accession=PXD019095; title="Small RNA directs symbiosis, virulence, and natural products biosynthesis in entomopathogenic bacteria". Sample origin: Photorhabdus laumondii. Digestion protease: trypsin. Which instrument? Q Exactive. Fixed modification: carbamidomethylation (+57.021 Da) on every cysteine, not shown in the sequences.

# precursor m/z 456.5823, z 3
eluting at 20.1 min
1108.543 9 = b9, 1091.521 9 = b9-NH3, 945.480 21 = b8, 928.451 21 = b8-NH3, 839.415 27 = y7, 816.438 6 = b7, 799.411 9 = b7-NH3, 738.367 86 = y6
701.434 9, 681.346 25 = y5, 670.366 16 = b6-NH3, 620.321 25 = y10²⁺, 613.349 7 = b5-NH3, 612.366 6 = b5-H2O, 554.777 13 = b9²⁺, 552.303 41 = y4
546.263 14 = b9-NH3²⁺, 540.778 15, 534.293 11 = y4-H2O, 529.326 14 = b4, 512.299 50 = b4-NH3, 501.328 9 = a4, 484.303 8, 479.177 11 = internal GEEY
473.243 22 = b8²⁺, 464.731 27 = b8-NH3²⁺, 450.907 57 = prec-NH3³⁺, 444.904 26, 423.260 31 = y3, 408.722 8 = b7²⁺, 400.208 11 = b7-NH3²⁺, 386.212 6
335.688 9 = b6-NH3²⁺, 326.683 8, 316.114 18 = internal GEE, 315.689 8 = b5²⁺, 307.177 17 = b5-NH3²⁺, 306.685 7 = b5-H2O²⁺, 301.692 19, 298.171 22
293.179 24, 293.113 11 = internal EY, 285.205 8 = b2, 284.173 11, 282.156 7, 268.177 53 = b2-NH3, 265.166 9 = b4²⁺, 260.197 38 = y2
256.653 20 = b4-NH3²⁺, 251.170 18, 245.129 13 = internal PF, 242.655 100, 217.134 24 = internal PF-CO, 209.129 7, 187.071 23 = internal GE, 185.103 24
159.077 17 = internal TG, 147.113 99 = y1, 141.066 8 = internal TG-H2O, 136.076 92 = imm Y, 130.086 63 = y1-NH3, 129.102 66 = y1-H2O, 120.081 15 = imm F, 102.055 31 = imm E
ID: KRPFTGEEYLK - 99%
PTMs: none | Molecular formula: C63H98N16O18 | Monoisotopic mass: 1366.7245 Da | Precursor error: +0.4 ppm | Explained intensity: 80% | Protein match: 4-hydroxyphenylacetate 3-monooxygenase, oxygenase component (hpaB, A0A6L9JNE8) | Residues: 11-21 | Species: Photorhabdus laumondii | Observed mass: 1366.725 Da | Order not shown by the fragments: P3-F4